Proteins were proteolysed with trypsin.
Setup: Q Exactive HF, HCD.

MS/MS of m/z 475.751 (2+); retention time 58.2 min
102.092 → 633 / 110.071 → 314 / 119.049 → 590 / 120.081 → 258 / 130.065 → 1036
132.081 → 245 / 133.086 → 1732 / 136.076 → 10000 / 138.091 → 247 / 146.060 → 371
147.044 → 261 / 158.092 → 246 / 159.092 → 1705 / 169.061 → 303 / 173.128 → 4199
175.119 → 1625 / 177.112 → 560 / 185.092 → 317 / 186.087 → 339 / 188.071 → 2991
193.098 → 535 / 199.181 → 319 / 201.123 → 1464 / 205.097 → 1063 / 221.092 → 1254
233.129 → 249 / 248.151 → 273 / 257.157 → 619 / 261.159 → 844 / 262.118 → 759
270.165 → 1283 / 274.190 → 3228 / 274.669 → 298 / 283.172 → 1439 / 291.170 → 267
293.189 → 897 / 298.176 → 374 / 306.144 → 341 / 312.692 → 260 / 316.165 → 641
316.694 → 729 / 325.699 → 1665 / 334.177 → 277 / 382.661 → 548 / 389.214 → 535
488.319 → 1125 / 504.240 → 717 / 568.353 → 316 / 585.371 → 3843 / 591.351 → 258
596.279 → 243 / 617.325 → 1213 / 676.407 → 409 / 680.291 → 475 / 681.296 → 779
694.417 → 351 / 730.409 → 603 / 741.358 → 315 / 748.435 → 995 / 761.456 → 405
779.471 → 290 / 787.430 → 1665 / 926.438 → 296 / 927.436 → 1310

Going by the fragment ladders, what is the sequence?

The precursor m/z of 475.751 at charge 2+ translates to a neutral mass of 949.487 Da.

We read the y series from the C-terminus, starting from water plus a proton (19.018):
y1 175.119: +156.101 = R
y2 274.190: +99.071 = V
y3 389.214: +115.024 = D
y4 504.240: +115.026 = perhaps D
y5 617.325: +113.085 = L/I
y6 730.409: +113.084 = L/I
y7 787.430: +57.021 = G
Delta mass, final y ion to intact peptide (MH+): 163.06 = Y

From a start of one proton (1.007), the b ions read from the N-terminal end:
b2 221.092: +220.085 = maybe G + Y; order not shown
b3 334.177: +113.085 = L/I

Combined: YGLL[115.026]DVR. These steps give only the mass of each gap. L stands for leucine or isoleucine, which have the same mass.

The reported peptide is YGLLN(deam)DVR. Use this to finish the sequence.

115.026: N(deam), 115.027 by calculation
Peptide mass: 949.487 Da (calculated).

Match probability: 99%
Peaks accounted for:
175.119,y1
274.190,y2
389.214,y3
504.240,y4
617.325,y5
730.409,y6
787.430,y7
221.092,b2
334.177,b3
158.092,y1-NH3
257.157,y2-NH3
316.165,b3-H2O
193.098,a2
136.076,immonium Y